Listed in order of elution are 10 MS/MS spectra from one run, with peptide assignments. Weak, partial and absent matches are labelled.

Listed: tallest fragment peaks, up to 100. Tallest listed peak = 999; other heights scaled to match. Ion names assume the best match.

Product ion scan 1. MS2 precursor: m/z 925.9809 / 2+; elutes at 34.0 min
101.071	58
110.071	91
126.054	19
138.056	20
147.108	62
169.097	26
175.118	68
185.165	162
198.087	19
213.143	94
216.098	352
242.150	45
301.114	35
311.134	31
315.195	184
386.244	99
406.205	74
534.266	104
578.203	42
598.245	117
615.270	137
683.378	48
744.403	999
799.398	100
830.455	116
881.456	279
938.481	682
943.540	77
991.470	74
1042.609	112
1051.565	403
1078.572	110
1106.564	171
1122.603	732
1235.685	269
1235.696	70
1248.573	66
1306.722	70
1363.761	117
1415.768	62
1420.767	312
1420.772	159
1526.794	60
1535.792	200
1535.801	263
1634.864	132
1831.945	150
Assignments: 175.118 [y1 +R]; 406.205 [y4 +SGS]; 534.266 [y6 +GA]; 744.403 [y8 +PL]; 881.456 [y9 +H]; 938.481 [y10 +G]; 1051.565 [y11 +L]; 1122.603 [y12 +A]; 1235.685 [y13 +I]; 1306.722 [y14 +A]; 1420.767 [y16 +GG]; 1535.792 [y17 +N(+0.98)]; 1634.864 [y18 +V]; 216.098 [b2 +TN]; 615.270 [b7]; 799.398 [b9 +IA]; 1106.564 [b12 +LGH]; 198.087 [b2-H2O]; 598.245 [b7-NH3]; 1078.572 [a12]; 242.150 [GAI internal]; 301.114 [N(+0.98)GGA internal]; 110.071 [H immonium]
Peptide matches:
1) TNVN(+0.98)GGAIALGHPLGASGSR as its M+1 isotope (prob. 90%)
Modifications: deamidation on N4; Chemical formula: C77H128N26O27

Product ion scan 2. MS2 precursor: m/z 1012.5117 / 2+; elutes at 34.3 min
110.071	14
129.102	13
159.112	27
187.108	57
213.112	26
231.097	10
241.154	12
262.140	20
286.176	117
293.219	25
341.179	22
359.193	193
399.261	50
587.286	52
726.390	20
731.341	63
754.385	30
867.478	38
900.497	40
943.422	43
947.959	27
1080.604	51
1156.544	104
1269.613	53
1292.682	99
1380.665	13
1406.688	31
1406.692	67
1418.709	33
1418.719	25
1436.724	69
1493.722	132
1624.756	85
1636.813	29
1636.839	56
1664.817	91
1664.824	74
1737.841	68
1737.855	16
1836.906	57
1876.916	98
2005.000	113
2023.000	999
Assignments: 262.140 [y2 +DK]; 359.193 [y3 +P]; 587.286 [y5 +PM]; 731.341 [y7 +GS]; 943.422 [y9 +PD]; 1156.544 [y11 +GR]; 1269.613 [y12 +L]; 1406.688 [y13 +H]; 1493.722 [y14 +S]; 1624.756 [y15 +M]; 1737.841 [y16 +L]; 1836.906 [y17 +V]; 187.108 [b2 +SV]; 286.176 [b3 +V]; 399.261 [b4 +L]; 754.385 [b7 +MSH]; 867.478 [b8 +L]; 1080.604 [b10 +GR]; 1292.682 [b12 +PD]; 1436.724 [b14 +GS]; 1664.824 [b16 +PM]; 1876.916 [b18 +PD]; 129.102 [y1-H2O]; 341.179 [y3-H2O]; 1418.719 [b14-H2O]; 159.112 [a2]; 1636.839 [a16]; 2023.000 [precursor]; 110.071 [H immonium]
Peptide matches:
1) SVVLMSHLGRPDGSPMPDK as its M+1 isotope (prob. 99%)
Modifications: none; Chemical formula: C86H143N25O27S2

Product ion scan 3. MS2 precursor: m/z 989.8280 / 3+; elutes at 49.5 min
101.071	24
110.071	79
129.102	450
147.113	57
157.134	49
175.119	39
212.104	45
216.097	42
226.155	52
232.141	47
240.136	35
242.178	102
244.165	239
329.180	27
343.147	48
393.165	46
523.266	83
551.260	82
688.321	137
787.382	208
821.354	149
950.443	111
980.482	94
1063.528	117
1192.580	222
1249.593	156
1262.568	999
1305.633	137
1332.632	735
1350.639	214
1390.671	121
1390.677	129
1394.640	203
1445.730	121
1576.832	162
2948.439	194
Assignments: 147.113 [y1 +K]; 244.165 [y2 +P]; 393.165 [y3 +C(+45.99)]; 821.354 [y8]; 1262.568 [y12]; 1390.671 [y13 +K]; 551.260 [b5]; 688.321 [b6 +H]; 787.382 [b7 +V]; 950.443 [b8 +Y]; 1063.528 [b9 +L]; 1192.580 [b10 +E]; 1249.593 [b11 +G]; 1350.639 [b12 +T]; 1576.832 [b14 +LL]; 129.102 [y1-H2O]; 226.155 [y2-H2O]; 523.266 [b9-H2O++]; 1332.632 [b12-H2O]; 1445.730 [b13-H2O]; 157.134 [a2]; 212.104 [PN internal]; 329.180 [VTAG internal]; 101.071 [Q immonium]; 110.071 [H immonium]
Peptide matches:
1) ALNDHHVYLEGTLLKPNMVTAGQAC(+45.99)PK as its M+1 isotope (prob. 99%)
Modifications: methylthio (MMTS) blocking on C25; Chemical formula: C129H208N36O38S3

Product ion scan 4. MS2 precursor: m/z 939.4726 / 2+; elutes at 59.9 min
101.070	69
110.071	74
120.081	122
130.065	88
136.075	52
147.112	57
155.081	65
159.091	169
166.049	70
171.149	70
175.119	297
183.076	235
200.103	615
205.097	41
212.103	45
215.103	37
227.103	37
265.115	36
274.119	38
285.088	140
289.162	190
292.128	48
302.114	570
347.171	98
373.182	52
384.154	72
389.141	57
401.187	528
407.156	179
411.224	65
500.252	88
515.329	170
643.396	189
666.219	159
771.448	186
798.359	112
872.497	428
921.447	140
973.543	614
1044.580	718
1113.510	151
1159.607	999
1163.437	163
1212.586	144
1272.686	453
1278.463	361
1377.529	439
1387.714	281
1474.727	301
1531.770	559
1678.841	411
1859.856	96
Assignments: 175.119 [y1 +R]; 289.162 [y2 +N]; 515.329 [y4 +LL]; 771.448 [y6 +QQ]; 872.497 [y7 +T]; 973.543 [y8 +T]; 1044.580 [y9 +A]; 1159.607 [y10 +D]; 1272.686 [y11 +L]; 1387.714 [y12 +D]; 1531.770 [y14 +GS]; 1678.841 [y15 +F]; 200.103 [b2 +AQ]; 347.171 [b3 +F]; 183.076 [b2-NH3]; 205.097 [FG internal]; 274.119 [FGS-H2O internal]; 292.128 [FGS internal]; 407.156 [FGSD internal]; 101.070 [Q immonium]; 120.081 [F immonium]
Peptide matches:
1) AQFGSDLDATTQQLLNR (prob. 99%)
Modifications: none; Chemical formula: C79H128N24O29

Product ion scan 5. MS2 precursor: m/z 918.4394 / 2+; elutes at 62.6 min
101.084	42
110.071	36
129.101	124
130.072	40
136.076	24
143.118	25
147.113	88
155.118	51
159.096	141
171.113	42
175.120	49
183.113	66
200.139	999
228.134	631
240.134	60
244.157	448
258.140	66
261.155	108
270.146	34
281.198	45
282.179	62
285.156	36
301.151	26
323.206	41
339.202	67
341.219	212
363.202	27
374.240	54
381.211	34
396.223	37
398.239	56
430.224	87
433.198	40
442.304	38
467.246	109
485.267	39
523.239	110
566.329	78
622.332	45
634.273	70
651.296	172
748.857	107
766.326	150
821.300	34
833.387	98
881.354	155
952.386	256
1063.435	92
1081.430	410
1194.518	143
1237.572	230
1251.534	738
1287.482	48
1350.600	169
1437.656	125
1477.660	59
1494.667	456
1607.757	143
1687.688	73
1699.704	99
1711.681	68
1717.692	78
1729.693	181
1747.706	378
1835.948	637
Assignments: 147.113 [y1 +K]; 261.155 [y2 +N]; 374.240 [y3 +L]; 523.239 [y4 +C(+45.99)]; 651.296 [y5 +Q]; 766.326 [y6 +D]; 881.354 [y7 +D]; 952.386 [y8 +A]; 1081.430 [y9 +E]; 1194.518 [y10 +I]; 1251.534 [y11 +G]; 1350.600 [y12 +V]; 1437.656 [y13 +S]; 1494.667 [y14 +G]; 1607.757 [y15 +L]; 228.134 [b2 +NI]; 341.219 [b3 +L]; 398.239 [b4 +G]; 485.267 [b5 +S]; 129.101 [y1-H2O]; 634.273 [y5-NH3]; 1063.435 [y9-H2O]; 323.206 [b3-H2O]; 381.211 [b4-NH3]; 566.329 [b6-H2O]; 200.139 [a2]; 143.118 [LG-CO internal]; 171.113 [LG internal]; 301.151 [GSVG internal]
Peptide matches:
1) NILGSVGIEADDQC(+45.99)LNK as its M+1 isotope (prob. 99%)
Modifications: methylthio (MMTS) blocking on C14; Chemical formula: C75H127N21O28S2

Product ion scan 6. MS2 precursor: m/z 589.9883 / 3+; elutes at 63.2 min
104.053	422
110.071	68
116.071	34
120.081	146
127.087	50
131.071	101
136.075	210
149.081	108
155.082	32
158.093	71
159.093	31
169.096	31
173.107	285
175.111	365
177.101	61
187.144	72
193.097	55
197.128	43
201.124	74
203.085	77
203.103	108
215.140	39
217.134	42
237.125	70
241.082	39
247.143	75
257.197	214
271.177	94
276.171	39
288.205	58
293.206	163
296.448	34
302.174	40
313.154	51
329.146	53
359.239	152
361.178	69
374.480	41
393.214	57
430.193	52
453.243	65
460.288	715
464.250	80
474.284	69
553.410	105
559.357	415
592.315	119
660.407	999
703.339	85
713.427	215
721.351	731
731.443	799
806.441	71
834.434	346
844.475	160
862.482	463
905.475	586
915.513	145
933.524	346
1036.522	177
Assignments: 288.205 [y2 +LR]; 359.239 [y3 +A]; 460.288 [y4 +T]; 559.357 [y5 +V]; 660.407 [y6 +T]; 731.443 [y7 +A]; 862.482 [y8 +M]; 933.524 [y9 +A]; 393.214 [b3 +KYT]; 464.250 [b4 +A]; 592.315 [b5 +Q]; 721.351 [b6 +E]; 361.178 [b6++]; 834.434 [b7 +I]; 905.475 [b8 +A]; 453.243 [b8++]; 1036.522 [b9 +M]; 158.093 [y1-NH3]; 271.177 [y2-NH3]; 713.427 [y7-H2O]; 844.475 [y8-H2O]; 915.513 [y9-H2O]; 703.339 [b6-H2O]; 806.441 [a7]; 201.124 [TV internal]; 203.085 [AM internal]; 302.174 [TVT internal]; 329.146 [AQE internal]; 430.193 [TAQE internal]; 104.053 [M immonium]; 136.075 [Y immonium]
Peptide matches:
1) KYTAQEIAMATVTALR as its M+1 isotope (prob. 99%)
Modifications: none; Chemical formula: C77H131N21O24S

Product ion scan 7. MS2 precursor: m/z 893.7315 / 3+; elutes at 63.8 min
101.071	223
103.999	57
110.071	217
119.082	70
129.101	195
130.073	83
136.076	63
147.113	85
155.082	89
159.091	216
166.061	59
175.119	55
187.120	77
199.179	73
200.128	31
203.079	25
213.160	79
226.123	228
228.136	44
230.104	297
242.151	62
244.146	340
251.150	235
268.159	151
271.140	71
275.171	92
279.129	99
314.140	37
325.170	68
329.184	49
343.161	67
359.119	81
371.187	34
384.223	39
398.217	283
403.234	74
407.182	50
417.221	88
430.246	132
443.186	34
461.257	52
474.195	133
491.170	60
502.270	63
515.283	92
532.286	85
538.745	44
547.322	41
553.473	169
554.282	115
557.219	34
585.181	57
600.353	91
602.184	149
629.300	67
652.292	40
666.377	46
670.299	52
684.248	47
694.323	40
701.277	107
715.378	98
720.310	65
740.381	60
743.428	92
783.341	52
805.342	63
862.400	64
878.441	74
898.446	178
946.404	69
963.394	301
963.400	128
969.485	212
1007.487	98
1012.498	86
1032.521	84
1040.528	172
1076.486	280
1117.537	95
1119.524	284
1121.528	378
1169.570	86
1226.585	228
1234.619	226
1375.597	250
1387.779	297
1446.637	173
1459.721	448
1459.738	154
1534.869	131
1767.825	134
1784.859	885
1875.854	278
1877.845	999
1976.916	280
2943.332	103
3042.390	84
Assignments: 175.119 [y1 +R]; 417.221 [y4 +GAN]; 554.282 [y5 +H]; 740.381 [y7 +SV]; 898.446 [y9 +SA]; 969.485 [y10 +A]; 1040.528 [y11 +A]; 1169.570 [y12 +E]; 1226.585 [y13 +G]; 1375.597 [y14 +C(+45.99)]; 1446.637 [y15 +A]; 805.342 [y16++ +Y]; 359.119 [b3 +NDE]; 701.277 [b6 +DQV]; 585.181 [b5-NH3]; 684.248 [b6-NH3]; 101.071 [Q immonium]; 110.071 [H immonium]; 136.076 [Y immonium]
Peptide matches:
1) NDEDQVVPGLYAC(+45.99)GEAASASVHGANR as its M+3 isotope (prob. 99%)
Modifications: methylthio (MMTS) blocking on C13; Chemical formula: C109H170N34O41S2

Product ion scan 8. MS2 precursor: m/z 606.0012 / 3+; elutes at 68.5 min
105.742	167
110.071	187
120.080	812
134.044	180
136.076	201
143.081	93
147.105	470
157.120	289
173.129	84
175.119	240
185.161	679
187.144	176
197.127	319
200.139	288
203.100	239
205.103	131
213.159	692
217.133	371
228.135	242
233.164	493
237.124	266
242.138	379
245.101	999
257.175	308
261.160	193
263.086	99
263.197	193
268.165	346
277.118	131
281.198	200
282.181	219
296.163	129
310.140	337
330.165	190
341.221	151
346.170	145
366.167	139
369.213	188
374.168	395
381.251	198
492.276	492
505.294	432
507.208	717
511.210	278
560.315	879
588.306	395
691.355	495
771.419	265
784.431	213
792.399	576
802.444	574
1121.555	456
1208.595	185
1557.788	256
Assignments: 175.119 [y1 +R]; 560.315 [y5]; 691.355 [y6 +M]; 792.399 [y7 +T]; 1121.555 [y10 +PTM]; 213.159 [b2 +VL]
Peptide matches:
1) VLLPALSPTMTMGTVQR as its M+1 isotope (prob. 90%)
Modifications: none; Chemical formula: C79H139N21O23S2

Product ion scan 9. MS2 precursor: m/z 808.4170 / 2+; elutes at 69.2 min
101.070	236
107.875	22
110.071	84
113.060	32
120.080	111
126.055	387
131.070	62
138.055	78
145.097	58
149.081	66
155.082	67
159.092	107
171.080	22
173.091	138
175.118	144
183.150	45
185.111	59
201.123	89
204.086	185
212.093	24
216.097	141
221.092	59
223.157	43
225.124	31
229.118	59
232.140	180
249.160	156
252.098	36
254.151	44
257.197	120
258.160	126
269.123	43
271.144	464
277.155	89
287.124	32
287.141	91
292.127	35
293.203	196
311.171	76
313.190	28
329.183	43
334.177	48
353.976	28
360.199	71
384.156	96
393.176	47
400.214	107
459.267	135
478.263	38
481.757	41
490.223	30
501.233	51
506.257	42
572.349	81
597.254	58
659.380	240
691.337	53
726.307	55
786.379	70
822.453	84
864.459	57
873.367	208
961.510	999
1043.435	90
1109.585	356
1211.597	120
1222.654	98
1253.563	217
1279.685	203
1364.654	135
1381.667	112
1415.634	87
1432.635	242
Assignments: 175.118 [y1 +R]; 864.459 [y7]; 961.510 [y8 +P]; 173.091 [b2 +TA]; 393.176 [b4 +YG]; 506.257 [b5 +L]; 400.214 [y3-NH3]; 155.082 [b2-H2O]; 145.097 [a2]; 478.263 [a5]; 292.127 [AYG internal]; 334.177 [YGL internal]; 120.080 [F immonium]
Peptide matches:
1) TAYGLFPANYVELR as its M+2 isotope (prob. 65%)

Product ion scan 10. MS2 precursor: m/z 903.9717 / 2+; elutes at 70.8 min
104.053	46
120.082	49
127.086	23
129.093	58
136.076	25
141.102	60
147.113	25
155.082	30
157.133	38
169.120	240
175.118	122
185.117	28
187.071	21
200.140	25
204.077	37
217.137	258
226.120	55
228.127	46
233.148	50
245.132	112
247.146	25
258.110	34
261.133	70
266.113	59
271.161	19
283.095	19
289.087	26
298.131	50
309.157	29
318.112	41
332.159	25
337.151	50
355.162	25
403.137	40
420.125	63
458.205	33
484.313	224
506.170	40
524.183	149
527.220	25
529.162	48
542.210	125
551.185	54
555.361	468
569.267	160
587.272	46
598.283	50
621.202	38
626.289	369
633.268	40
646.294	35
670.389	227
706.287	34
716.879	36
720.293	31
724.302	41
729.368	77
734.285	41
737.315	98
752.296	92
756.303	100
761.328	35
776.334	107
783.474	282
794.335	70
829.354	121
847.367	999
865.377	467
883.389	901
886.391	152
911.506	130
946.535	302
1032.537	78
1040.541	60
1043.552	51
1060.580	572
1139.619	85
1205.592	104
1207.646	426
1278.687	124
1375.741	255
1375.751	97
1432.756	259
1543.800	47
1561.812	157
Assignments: 175.118 [y1 +R]; 555.361 [y5]; 670.389 [y6 +D]; 783.474 [y7 +L]; 946.535 [y8 +Y]; 1060.580 [y9 +N]; 1207.646 [y10 +F]; 1278.687 [y11 +A]; 1375.741 [y12 +P]; 1432.756 [y13 +G]; 716.879 [y13++]; 1561.812 [y14 +E]; 245.132 [b2 +IM]; 1043.552 [y9-NH3]; 1543.800 [y14-H2O]; 217.137 [a2]; 226.120 [GPA internal]; 318.112 [MEG internal]; 355.162 [EGPA internal]; 104.053 [M immonium]; 120.082 [F immonium]; 136.076 [Y immonium]
Peptide matches:
1) IMEGPAFNYLDAPVIR as its M+1 isotope (prob. 99%)
Modifications: none; Chemical formula: C83H128N20O23S

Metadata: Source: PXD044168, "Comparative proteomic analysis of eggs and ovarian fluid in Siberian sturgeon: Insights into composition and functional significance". Sample: Acipenser baerii. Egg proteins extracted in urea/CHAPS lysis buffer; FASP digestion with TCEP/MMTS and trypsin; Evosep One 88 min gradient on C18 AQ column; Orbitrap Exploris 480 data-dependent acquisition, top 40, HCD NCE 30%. enzyme=trypsin. Instrument of acquisition: Orbitrap Exploris 480.